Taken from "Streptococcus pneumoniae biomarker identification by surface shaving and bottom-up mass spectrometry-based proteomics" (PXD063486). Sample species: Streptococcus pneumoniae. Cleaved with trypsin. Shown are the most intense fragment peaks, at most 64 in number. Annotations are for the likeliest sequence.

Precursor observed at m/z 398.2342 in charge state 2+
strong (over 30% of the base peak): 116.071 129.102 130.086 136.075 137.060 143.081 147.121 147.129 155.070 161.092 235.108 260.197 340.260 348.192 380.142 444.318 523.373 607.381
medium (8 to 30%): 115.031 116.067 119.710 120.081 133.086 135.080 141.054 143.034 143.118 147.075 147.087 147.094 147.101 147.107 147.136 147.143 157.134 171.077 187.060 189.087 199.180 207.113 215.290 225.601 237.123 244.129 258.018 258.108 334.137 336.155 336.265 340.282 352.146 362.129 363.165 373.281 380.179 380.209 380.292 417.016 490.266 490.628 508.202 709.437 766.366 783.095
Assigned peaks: y2 +IK 260.197; y3 +I 373.281; y4 +A 444.318; y5 +Y 607.381; b2 +ST 189.087; y1-H2O 129.102; y1-NH3 130.086; b2-H2O 171.077; b3-H2O 334.137; a2 161.092; internal-TYA 336.155; internal-YAI 348.192; immonium Y 136.075
Putative peptide: STYAIIK
Conf.: high
Modified residues: none | Backbone bonds with an ion: 4 of 6 | Protein match: Large ribosomal subunit protein bL21 (rplU, Q97QU4) | Location: 2-8 | Observed mass: 794.454 Da | Order not fixed by the main ion series: S1-T2, I6-K7